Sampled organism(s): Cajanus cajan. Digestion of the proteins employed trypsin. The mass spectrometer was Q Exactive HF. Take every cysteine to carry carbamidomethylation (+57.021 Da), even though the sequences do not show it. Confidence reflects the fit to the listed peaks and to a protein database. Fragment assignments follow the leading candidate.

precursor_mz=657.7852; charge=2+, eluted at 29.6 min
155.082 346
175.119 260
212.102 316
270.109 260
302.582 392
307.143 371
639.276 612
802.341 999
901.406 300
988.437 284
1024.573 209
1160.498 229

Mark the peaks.
y2 = 307.143, y6 = 639.276, y7 = 802.341, y8 = 901.406, y9 = 988.437, y11 = 1160.498, b2 = 155.082, b3 = 212.102, internal PGD = 270.109

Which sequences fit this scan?
- GPGDSVYSGSTCK	secure, 99%